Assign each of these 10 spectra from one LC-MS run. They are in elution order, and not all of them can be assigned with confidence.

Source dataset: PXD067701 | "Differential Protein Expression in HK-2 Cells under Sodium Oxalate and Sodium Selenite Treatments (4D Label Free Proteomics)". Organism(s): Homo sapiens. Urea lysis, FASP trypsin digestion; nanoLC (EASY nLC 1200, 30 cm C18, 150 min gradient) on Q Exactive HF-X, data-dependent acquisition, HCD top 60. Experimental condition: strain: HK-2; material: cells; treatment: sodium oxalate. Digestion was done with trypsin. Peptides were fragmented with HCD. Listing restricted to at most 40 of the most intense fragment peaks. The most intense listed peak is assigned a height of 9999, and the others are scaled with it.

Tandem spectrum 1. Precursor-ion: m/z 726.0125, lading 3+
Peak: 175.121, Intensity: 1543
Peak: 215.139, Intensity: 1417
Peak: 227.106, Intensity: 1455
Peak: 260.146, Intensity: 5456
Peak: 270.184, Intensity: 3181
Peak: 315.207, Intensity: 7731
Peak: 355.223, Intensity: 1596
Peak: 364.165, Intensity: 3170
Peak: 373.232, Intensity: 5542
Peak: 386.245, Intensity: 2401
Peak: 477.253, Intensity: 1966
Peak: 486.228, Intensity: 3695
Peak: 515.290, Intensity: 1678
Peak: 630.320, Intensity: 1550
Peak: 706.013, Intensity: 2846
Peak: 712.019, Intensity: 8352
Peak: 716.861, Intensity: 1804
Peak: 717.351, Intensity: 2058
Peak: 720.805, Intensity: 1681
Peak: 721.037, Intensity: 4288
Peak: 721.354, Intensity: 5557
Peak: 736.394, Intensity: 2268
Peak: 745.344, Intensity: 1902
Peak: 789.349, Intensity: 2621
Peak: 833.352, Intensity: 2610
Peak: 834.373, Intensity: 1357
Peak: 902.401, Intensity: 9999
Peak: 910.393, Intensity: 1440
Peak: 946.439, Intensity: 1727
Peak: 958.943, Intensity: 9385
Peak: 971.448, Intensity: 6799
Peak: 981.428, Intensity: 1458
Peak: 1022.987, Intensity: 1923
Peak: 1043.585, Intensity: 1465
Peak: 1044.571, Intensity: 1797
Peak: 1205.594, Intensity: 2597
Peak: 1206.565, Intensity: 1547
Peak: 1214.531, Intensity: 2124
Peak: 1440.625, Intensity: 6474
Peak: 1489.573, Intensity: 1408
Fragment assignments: 315.207 = y3 +PAK, 386.245 = y4 +A, 515.290 = y5 +E, 630.320 = y6 +D, 745.344 = y7 +D, 971.448 = y9 +PE, 486.228 = y9^2, 1214.531 = y12 +GGE, 1440.625 = y14 +PE, 789.349 = y15^2 +H, 902.401 = y17^2 +PE, 958.943 = y18^2 +L, 1022.987 = y19^2 +K, 260.146 = b2 +MK, 373.232 = b3 +L, 736.394 = b6 +PEH, 1205.594 = b11, 355.223 = b3-18, 227.106 = int PE, 364.165 = int PEH, 477.253 = int LPEH
Best candidate: MKLPEHPEGGEPEDDEAPAK
Match confidence: 0.99
PTMs: none
Share of listed intensity explained: 63%
Measured neutral mass: 2175.016 Da

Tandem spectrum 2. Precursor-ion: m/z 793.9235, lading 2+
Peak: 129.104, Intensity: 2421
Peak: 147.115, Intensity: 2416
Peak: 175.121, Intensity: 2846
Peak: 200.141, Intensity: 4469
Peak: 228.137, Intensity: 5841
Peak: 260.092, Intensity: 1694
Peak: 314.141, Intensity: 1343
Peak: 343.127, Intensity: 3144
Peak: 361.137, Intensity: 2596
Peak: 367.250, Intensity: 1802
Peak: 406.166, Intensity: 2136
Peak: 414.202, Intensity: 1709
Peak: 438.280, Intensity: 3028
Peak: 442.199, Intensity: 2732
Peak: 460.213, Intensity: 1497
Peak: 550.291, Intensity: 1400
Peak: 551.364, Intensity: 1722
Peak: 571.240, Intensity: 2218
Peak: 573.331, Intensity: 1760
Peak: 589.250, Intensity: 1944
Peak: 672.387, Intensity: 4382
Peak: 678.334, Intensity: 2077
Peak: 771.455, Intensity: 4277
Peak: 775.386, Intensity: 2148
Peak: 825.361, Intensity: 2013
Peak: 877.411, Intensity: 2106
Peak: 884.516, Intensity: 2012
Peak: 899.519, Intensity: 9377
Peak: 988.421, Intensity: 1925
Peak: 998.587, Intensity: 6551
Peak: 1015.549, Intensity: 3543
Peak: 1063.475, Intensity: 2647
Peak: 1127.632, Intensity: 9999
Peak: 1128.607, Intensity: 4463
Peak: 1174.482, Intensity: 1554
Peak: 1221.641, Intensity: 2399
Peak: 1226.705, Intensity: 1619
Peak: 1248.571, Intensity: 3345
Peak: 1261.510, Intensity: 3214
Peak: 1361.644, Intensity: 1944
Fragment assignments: 175.121 = y1 +R, 672.387 = y6, 771.455 = y7 +V, 899.519 = y8 +Q, 998.587 = y9 +V, 1127.632 = y10 +E, 1226.705 = y11 +V, 260.092 = b3 +SGD, 361.137 = b4 +T, 460.213 = b5 +V, 589.250 = b6 +E, 343.127 = b4-18, 442.199 = b5-18, 571.240 = b6-18, 200.141 = int VQ-28, 228.137 = int VQ
Best candidate: SGDTVEVQVNGNLVR
Match confidence: 0.99
PTMs: none
Share of listed intensity explained: 54%
Measured neutral mass: 1585.832 Da
Likely interfering peptide: LPRPPPPEMPESLK/2 at m/z 794.44, with 147.115 = y1, 367.250 = b3, 573.331 = y5, 884.516 = b8, 1015.549 = b9, 1221.641 = y11

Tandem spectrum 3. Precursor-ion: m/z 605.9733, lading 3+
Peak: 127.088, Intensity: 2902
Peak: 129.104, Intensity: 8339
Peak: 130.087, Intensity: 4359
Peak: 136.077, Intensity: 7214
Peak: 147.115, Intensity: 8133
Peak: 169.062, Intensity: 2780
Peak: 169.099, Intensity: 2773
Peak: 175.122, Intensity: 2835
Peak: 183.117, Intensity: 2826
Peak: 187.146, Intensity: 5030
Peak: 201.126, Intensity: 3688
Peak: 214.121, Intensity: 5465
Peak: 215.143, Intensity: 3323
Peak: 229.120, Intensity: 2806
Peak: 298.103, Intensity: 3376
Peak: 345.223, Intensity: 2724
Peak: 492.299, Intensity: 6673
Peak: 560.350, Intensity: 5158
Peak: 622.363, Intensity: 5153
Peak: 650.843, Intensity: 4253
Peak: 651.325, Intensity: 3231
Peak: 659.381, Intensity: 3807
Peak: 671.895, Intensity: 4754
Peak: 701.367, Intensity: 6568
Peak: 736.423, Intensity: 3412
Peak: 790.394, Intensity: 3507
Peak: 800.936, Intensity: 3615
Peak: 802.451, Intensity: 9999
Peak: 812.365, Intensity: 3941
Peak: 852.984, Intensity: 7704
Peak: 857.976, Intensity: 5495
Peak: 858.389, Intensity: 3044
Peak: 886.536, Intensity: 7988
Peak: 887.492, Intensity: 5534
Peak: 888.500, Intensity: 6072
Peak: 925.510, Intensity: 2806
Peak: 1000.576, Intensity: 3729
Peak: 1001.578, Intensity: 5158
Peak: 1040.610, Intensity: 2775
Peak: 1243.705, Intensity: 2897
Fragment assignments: 147.115 = y1 +K, 187.146 = y3^2 +LL, 650.843 = y11^2, 701.367 = y12^2 +T, 129.104 = y1-18, 130.087 = y1-17, 169.062 = b2-18, 298.103 = b3-18
Best candidate: EGEVTTMNHEDLSLLK
Match confidence: 0.90
PTMs: none
Share of listed intensity explained: 23%
Measured neutral mass: 1814.898 Da

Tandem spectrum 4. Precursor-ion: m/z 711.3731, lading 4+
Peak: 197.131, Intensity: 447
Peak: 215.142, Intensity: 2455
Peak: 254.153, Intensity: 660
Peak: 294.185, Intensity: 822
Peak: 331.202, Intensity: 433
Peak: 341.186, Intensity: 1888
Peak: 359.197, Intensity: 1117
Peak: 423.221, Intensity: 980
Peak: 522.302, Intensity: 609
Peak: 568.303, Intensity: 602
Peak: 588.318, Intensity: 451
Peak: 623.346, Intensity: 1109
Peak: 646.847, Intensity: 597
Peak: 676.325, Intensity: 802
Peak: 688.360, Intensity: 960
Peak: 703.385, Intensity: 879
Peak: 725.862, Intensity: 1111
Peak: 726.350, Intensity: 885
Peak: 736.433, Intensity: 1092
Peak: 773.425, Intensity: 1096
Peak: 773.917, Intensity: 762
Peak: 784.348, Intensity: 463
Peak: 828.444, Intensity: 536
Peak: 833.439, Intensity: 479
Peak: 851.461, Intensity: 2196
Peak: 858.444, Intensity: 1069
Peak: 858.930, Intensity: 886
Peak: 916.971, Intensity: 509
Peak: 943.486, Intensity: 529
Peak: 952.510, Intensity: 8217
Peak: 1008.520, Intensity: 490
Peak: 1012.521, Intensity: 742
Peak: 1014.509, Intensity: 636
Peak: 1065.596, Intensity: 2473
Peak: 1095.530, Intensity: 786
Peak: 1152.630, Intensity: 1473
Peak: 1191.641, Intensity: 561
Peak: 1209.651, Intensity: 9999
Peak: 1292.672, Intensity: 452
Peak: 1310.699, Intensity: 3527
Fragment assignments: 568.303 = y4, 943.486 = y7 +DFI, 676.325 = b11^2, 725.862 = b12^2 +V, 858.444 = b15^2 +PPA, 688.360 = y12-17^2, 851.461 = y15-18^2
Best candidate: ERPQDRPEDLDVPPALADFIHQQR
Match confidence: 0.90
PTMs: none
Share of listed intensity explained: 13%
Measured neutral mass: 2841.463 Da

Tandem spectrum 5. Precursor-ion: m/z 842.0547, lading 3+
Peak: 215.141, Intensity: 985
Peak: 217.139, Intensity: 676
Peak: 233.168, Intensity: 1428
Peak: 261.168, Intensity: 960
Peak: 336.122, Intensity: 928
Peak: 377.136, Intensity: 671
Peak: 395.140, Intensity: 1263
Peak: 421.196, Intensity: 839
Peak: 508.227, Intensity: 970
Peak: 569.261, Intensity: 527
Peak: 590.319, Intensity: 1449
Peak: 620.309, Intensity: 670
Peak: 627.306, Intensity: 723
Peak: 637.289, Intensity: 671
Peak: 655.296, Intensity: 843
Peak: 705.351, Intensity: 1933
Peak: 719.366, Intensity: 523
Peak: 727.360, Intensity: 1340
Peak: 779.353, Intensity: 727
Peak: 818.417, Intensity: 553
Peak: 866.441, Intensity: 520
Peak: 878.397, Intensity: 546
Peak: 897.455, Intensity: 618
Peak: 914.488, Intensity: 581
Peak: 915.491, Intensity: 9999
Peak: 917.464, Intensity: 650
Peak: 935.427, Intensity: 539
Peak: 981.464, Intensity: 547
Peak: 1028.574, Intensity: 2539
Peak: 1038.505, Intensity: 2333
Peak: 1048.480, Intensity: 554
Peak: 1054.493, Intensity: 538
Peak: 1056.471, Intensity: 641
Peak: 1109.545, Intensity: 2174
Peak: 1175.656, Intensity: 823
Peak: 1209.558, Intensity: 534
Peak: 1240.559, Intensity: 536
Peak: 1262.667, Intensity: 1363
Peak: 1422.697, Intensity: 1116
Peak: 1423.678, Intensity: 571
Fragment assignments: 620.309 = y5, 719.366 = y6 +V, 866.441 = y7 +F, 981.464 = y8 +D, 1038.505 = y9 +G, 1109.545 = y10 +A, 1240.559 = y11 +M, 878.397 = b8, 935.427 = b9 +G
Best candidate: IM(+15.99)QSSSEVGYDAMAGDFVNMVEK
Match confidence: 0.90
PTMs: oxidation on M2
Share of listed intensity explained: 18%
Measured neutral mass: 2523.142 Da

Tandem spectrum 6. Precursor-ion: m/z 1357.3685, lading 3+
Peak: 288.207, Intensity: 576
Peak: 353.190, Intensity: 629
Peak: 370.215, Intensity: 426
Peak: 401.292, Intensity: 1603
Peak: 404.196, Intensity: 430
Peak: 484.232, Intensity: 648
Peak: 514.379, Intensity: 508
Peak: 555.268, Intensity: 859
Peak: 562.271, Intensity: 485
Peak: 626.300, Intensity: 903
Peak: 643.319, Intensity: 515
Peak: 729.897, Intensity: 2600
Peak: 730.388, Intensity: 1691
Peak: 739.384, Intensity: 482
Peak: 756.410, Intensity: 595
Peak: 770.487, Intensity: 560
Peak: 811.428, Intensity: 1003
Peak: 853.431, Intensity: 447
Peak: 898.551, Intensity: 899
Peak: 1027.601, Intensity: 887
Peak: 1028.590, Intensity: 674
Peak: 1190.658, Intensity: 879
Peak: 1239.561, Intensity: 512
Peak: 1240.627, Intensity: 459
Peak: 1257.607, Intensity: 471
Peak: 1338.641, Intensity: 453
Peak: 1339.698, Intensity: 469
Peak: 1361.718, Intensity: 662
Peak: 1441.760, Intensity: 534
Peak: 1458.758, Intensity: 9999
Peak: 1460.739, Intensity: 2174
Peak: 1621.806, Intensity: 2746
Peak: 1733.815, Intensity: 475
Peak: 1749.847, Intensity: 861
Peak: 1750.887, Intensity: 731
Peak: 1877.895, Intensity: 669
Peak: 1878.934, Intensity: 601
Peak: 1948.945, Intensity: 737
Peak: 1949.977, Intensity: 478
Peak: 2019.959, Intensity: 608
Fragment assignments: 288.207 = y2 +IR, 401.292 = y3 +L, 514.379 = y4 +I, 770.487 = y6 +QQ, 898.551 = y7 +Q, 1027.601 = y8 +E, 1190.658 = y9 +Y, 1361.718 = y11 +GN, 1458.758 = y12 +P, 729.897 = y12^2, 1621.806 = y13 +Y, 811.428 = y13^2, 1749.847 = y30^2, 370.215 = b3 +QQI, 643.319 = b6 +MAA, 756.410 = b7 +L, 1257.607 = b12, 1441.760 = y12-17, 484.232 = b4-17, 555.268 = b5-17, 626.300 = b6-17, 739.384 = b7-17, 853.431 = b8-17, 404.196 = int QFQ
Best candidate: QQIMAALNSQTAVQFQQYAAQQYPGNYEQQQILIR
Match confidence: 0.90
PTMs: none
Share of listed intensity explained: 72%
Measured neutral mass: 4069.084 Da

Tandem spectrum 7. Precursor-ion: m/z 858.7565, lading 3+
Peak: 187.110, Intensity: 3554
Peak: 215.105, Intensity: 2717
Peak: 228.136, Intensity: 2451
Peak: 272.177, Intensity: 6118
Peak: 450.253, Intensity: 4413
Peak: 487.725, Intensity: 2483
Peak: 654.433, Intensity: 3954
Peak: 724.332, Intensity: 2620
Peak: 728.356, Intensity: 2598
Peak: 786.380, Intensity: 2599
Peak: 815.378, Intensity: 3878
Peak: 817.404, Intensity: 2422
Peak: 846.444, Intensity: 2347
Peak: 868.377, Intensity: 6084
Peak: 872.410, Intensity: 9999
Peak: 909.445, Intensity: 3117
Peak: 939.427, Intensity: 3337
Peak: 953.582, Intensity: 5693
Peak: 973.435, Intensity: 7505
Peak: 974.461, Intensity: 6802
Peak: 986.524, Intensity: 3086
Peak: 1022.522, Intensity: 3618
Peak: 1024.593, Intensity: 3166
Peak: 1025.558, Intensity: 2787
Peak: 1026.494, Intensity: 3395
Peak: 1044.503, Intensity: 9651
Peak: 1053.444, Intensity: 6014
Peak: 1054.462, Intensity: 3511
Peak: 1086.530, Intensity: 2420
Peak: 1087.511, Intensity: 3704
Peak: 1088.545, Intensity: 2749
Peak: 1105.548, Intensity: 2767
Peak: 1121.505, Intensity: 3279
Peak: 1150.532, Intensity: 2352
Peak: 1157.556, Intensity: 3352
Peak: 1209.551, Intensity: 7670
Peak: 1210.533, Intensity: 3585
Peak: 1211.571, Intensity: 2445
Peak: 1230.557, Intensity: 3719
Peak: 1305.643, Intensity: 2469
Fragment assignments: 450.253 = y4, 728.356 = y6 +YD, 815.378 = y7 +S, 872.410 = y8 +G, 973.435 = y9 +T, 1044.503 = y10 +A, 1157.556 = y11 +L, 1086.530 = y20^2, 215.105 = b2 +DV, 1026.494 = y10-18, 187.110 = a2
Best candidate: DVTSLDWNTNGTLLATGSYDGFAR
Match confidence: 0.90
PTMs: none
Share of listed intensity explained: 33%
Measured neutral mass: 2573.248 Da

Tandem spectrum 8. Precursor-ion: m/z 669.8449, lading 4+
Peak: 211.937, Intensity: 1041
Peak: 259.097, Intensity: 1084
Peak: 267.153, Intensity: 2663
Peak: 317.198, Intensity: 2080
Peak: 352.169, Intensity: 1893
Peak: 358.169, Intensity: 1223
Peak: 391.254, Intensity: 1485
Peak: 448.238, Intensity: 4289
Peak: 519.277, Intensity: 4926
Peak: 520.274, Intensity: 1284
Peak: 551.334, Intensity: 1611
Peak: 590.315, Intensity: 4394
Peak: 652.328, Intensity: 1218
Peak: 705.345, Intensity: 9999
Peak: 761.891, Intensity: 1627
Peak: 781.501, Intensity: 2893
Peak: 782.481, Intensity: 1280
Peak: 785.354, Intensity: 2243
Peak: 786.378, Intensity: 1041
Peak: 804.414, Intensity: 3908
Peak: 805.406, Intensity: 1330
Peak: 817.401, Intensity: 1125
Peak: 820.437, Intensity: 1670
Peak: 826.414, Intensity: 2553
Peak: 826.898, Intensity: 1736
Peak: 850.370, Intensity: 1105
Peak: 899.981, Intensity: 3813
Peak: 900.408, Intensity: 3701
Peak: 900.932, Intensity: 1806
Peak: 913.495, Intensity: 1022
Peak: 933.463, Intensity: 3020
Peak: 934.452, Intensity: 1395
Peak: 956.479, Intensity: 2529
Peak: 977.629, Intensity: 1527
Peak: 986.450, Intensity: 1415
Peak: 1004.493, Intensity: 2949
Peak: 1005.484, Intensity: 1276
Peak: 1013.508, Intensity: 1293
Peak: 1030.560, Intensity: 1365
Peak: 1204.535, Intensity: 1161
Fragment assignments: 913.495 = y9, 761.891 = y14^2, 826.414 = y15^2 +E, 956.479 = y17^2 +LF, 817.401 = y15-18^2, 1004.493 = y18-17^2, 267.153 = a2
Best candidate: FFEEVLLFEDELHDHGVSSLSVK
Match confidence: 0.60
Measured neutral mass: 2675.350 Da

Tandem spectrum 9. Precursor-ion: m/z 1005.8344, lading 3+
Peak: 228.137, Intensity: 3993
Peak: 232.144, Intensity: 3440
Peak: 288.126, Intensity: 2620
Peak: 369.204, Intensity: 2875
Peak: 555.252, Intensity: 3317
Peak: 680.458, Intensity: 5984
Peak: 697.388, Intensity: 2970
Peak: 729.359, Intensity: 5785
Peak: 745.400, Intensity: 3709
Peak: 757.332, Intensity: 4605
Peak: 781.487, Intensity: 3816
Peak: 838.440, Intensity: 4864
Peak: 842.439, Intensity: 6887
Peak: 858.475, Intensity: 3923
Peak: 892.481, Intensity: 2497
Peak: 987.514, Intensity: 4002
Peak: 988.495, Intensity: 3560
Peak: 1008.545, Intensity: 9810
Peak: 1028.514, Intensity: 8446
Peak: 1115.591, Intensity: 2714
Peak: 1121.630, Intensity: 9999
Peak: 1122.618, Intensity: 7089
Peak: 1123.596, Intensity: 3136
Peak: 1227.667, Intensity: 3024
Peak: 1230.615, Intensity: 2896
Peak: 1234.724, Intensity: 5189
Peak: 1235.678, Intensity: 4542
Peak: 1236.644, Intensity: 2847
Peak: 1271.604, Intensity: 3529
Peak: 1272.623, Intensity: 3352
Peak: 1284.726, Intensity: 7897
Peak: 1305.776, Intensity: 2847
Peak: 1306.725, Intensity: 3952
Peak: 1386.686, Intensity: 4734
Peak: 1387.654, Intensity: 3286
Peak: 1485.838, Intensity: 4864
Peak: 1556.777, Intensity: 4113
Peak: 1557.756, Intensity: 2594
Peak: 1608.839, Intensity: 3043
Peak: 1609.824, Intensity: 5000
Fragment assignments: 232.144 = y2 +GR, 369.204 = y3 +H, 729.359 = y6 +C(+57.02)SL, 842.439 = y7 +L, 1028.514 = y8 +W, 1271.604 = y10 +GW, 1556.777 = y13 +GLD, 745.400 = b7, 858.475 = b8 +L, 987.514 = b9 +E, 1115.591 = b10 +Q, 1230.615 = b11 +D
Best candidate: KGDIMTVLEQDTQGLDGWWLC(+57.02)SLHGR
Match confidence: 0.90
PTMs: carbamidomethylation on C21
Share of listed intensity explained: 29%
Measured neutral mass: 3014.481 Da
Likely interfering peptide: EGTIGDMAILGITESFQVK/2 at m/z 1005.03, with 838.440 = y7, 1008.545 = y9, 1121.630 = y10, 1234.724 = y11, 1608.839 = y15

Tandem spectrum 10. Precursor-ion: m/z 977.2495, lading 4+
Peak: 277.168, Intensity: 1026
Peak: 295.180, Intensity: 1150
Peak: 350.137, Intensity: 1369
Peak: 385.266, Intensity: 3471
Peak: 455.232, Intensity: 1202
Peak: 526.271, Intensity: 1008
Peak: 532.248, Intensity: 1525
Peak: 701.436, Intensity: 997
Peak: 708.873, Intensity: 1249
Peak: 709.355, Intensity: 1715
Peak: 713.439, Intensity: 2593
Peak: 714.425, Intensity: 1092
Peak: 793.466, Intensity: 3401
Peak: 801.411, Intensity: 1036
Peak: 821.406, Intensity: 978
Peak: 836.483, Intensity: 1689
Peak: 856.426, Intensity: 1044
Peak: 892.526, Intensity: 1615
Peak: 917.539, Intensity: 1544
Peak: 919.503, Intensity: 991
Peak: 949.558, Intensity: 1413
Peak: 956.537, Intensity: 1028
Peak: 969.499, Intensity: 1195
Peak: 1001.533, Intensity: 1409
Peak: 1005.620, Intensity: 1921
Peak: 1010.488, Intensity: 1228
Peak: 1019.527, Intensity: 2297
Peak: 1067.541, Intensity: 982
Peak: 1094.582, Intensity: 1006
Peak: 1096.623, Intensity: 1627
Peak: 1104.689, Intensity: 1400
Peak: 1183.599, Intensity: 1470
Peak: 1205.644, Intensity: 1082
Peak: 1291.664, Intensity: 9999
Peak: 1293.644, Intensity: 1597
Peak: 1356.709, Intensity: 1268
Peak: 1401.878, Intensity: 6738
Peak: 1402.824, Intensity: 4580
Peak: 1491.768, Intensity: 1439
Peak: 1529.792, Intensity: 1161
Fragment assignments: 836.483 = y7, 949.558 = y8 +L, 1096.623 = y9 +F, 1356.709 = y11 +EM, 709.355 = b6, 856.426 = b7 +F, 969.499 = b8 +I, 1183.599 = b10 +VD, 1010.488 = b18^2, 526.271 = b9-17^2
Best candidate: NLHNMVFIVDPAHETTAELMNTAEMFLSNHIPLR
Match confidence: 0.90
PTMs: none
Share of listed intensity explained: 18%
Measured neutral mass: 3904.969 Da